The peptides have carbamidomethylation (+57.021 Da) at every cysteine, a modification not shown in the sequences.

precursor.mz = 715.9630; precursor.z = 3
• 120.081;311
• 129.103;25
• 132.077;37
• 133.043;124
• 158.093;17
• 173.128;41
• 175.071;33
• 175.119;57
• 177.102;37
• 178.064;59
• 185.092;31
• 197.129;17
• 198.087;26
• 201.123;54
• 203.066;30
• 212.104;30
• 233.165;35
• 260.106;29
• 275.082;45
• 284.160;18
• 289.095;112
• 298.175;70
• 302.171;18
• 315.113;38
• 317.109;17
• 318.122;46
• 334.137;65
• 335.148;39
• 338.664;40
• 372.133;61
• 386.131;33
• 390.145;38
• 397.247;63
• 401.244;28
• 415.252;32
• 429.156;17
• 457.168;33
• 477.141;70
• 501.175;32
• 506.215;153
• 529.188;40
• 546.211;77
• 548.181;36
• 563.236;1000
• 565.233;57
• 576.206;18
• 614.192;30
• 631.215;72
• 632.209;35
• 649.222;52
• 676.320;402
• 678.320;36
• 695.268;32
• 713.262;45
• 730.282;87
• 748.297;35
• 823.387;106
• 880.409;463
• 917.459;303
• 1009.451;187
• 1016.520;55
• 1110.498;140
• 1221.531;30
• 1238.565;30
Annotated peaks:
- 563.236: y5
- 880.409: y8
- 676.320: y6
- 120.081: imm(F)
- 1009.451: y9
- 506.215: y4
- 1110.498: y10
- 133.043: imm(C(cam))
- 289.095: internal-CQ
- 823.387: y7
- 730.282: b7-H2O
- 546.211: y5-NH3
- 631.215: b6-H2O
- 477.141: b4
- 334.137: internal-EGF
- 372.133: internal-CQT-H2O
- 175.119: y1
- 201.123: internal-TV
- 649.222: b6
- 318.122: y2-NH3
- 275.082: internal-NC
- 173.128: internal-TV-CO
- 338.664: y6++
- 335.148: y2
- 390.145: internal-CQT
- 548.181: b5
- 748.297: b7
- 175.071: a2
- 1221.531: y11-NH3
- 203.066: b2
- 1238.565: y11
- 260.106: internal-VC
- 317.109: b3
- 158.093: y1-NH3
Best candidate: DSNCATVCQTEGFIGGNCR
Match probability: 99%
Other possibilities: nothing close
Modified residues: only the fixed ones; Elemental formula: C83H132N28O33S3; Calculated monoisotopic mass: 2144.8674 Da; Precursor error: -0.1 ppm; Matched intensity: 76%; Cleavages seen: 16 of 18; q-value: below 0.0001; Protein: Defensin protein (LOC101263224, B1N679); Location: 49-67; Taxon: Solanum lycopersicum; Measured neutral mass: 2144.867 Da

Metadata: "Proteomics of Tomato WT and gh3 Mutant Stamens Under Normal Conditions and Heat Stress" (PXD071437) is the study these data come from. Biological source: Solanum lycopersicum. Sample conditions: strain: Micro-Tom; material: stamens from 10 mm floral buds. For digestion, trypsin was used. Source instrument: Q Exactive.